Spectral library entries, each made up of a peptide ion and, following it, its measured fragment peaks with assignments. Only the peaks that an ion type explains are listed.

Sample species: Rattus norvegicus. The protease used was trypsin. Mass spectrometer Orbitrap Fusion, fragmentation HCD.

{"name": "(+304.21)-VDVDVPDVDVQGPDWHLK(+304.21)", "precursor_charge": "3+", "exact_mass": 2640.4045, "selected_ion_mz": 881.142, "peaks": [[159.092,13.87,"imm W"],[185.092,7.03,"internal-PD-CO"],[213.087,30.66,"internal-PD"],[270.108,10.47,"internal-GPD"],[305.214,19.08,"whole tag"],[312.155,11.29,"internal-DVP"],[351.235,22.67,"y3++"],[376.288,11.44,"a1"],[404.283,26.32,"b1"],[427.182,51.27,"internal-DVPD"],[444.274,7.76,"y4++"],[451.320,74.90,"y1"],[519.310,39.11,"b2"],[550.314,6.92,"y6++"],[564.404,57.91,"y2"],[578.825,11.67,"y7++"],[618.378,13.22,"b3"],[701.463,36.82,"y3"],[733.405,100.00,"b4"],[804.477,9.48,"a5"],[832.473,80.47,"b5"],[887.542,13.62,"y4"],[1044.551,16.43,"b7"],[1156.640,14.87,"y7"],[1258.648,11.31,"b9"],[1267.674,8.31,"y8-NH3"]]}
Probability: 0.99